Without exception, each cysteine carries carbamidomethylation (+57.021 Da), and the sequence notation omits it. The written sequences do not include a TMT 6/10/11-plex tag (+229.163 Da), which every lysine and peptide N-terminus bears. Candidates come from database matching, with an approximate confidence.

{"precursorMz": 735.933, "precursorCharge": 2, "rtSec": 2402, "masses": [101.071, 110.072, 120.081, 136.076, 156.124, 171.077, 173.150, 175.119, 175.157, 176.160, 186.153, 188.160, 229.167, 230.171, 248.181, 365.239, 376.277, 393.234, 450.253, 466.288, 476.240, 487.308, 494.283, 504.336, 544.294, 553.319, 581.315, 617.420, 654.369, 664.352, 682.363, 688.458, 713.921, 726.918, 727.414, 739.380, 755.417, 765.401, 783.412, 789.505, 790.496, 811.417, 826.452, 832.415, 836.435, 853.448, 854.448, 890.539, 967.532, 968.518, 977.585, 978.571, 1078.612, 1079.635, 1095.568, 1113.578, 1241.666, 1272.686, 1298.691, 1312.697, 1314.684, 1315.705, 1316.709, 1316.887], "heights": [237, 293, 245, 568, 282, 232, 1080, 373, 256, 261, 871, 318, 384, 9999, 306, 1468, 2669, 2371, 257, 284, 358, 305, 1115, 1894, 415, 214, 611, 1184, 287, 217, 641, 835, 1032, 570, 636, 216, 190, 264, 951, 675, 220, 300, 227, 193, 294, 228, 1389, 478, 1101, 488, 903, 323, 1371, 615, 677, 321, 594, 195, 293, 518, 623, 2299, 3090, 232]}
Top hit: YTSTTALQK - 99%
Modified residues: only the fixed ones; Elemental formula: C60[13C]8H113N13[15N]2O20; Matched intensity: 60%; Observed mass: 1469.851 Da; Stretches of unproven order: none
Marked peaks:
- y1, 376.277
- y2, 504.336
- y3, 617.420
- y4, 688.458
- y5, 789.505
- y7, 977.585
- b1, 393.234
- b2, 494.283
- b3, 581.315
- b4, 682.363
- b5, 783.412
- b6, 854.448
- b7, 967.532
- y2-NH3, 487.308
- b4-H2O, 664.352
- b5-H2O, 765.401
- b6-H2O, 836.435
- a1, 365.239
- a2, 466.288
- a3, 553.319
- a4, 654.369
- a5, 755.417
- a6, 826.452
- p-NH3++, 727.414
- imm. Q, 101.071
- imm. Y, 136.076
- cleaved tag, 230.171

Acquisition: Proteins were subjected to digestion with trypsin. The instrument was Q Exactive, and the fragmentation method was HCD.